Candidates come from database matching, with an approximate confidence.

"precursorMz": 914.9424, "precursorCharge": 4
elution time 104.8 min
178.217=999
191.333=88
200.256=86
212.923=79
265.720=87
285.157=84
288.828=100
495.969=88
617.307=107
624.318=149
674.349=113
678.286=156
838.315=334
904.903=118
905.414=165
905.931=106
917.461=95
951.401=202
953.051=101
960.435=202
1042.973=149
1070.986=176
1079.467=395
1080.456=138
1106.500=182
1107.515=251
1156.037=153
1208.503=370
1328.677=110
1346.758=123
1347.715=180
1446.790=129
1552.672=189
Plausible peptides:
1) GVQYLNEIKDSVVAGFQWATK[GG]EGALC[Carbamidomethyl]EENMR - 0.90
Chemical formula: C158H246N44O52S2
Monoisotopic mass: 3655.7399 Da
Precursor error: +0.2 ppm
Explained intensity: 45%
Bonds covered: 12 of 30
Residues whose order the peaks leave open: G1-Q3, Y4-I8, K9-S11, G15-Q17, W18-K21, G23-A24, E27-R31
Marked peaks: y9 at 1079.467, y10 at 1208.503, y6 at 838.315, y7 at 951.401, y15-NH3++ at 960.435, y18++ at 1106.500, y17++ at 1070.986, y5 at 678.286, y19++ at 1156.037, b11++ at 624.318, y14++ at 904.903, b12-H2O at 1328.677, b8 at 917.461, b3 at 285.157

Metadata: The analysed material came from Homo sapiens. Recorded for this sample: strain: HEK293T; material: cells; genotype: mysterin RING finger mutant (H4014N) overexpression; extract: K-ε-GG ubiquitin remnant peptide enrichment. enzyme=trypsin. Acquisition details: instrument Orbitrap Fusion Lumos, fragmentation HCD.